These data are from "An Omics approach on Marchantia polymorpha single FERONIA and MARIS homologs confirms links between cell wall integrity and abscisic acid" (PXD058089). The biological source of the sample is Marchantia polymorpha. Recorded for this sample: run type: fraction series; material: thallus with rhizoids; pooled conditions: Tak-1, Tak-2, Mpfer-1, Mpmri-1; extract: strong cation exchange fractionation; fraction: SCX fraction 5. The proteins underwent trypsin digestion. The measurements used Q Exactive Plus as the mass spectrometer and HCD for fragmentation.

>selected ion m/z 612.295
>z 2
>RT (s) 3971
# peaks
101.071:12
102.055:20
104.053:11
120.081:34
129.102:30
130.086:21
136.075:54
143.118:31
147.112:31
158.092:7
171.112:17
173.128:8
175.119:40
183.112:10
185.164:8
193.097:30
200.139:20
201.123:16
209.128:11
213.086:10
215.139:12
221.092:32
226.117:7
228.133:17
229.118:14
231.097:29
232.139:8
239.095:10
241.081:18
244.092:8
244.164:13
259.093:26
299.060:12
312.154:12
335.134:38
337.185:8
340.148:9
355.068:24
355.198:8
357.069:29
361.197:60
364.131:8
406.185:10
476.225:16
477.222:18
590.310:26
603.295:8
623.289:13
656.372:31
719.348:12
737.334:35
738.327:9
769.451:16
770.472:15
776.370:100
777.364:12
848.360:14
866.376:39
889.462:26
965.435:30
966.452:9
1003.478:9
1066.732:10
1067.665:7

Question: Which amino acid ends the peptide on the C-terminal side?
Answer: It is arginine (R).

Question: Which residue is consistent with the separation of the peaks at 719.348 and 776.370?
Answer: They sit 57.022 apart, and that matches glycine (G) (residue mass 57.021).

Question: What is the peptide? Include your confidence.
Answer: {"GYNIGELAAC[Carbamidomethyl]R": "high"}

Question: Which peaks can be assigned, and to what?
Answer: 175.119 -> y1 | 406.185 -> y3 | 477.222 -> y4 | 590.310 -> y5 | 719.348 -> y6 | 776.370 -> y7 | 889.462 -> y8 | 221.092 -> b2 | 335.134 -> b3 | 158.092 -> y1-NH3 | 193.097 -> a2 | 603.295 -> precursor-H2O^2 | 102.055 -> immonium E | 136.075 -> immonium Y
Likely also present: EEVENFDWR [z=2] - 259.093 -> b2 | 361.197 -> y2 | 476.225 -> y3 | 623.289 -> y4 | 737.334 -> y5 | 866.376 -> y6